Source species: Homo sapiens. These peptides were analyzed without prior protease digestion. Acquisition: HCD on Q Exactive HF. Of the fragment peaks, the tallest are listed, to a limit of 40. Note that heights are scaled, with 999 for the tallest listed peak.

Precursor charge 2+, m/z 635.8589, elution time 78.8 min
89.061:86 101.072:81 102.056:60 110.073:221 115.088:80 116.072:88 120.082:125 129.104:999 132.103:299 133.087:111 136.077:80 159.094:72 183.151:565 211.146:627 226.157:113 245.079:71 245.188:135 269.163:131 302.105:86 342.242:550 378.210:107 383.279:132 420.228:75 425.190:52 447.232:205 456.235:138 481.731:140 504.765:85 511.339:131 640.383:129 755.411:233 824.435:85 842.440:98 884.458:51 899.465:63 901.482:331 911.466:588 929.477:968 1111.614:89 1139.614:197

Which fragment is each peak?
101.072: Q immonium
102.056: E immonium
132.103: y1
183.151: internal-PL-CO
211.146: internal-PL
245.079: internal-ED
245.188: y2
342.242: y3
378.210: b6^2+
383.279: b3
456.235: b8-H2O^2+
504.765: b9-H2O^2+
511.339: b4
640.383: b5
755.411: b6
824.435: b7-H2O
842.440: b7
901.482: a8
911.466: b8-H2O
929.477: b8
1111.614: a10
1139.614: b10

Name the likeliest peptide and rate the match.
RLLQEDSSPLL
Match probability: 0.99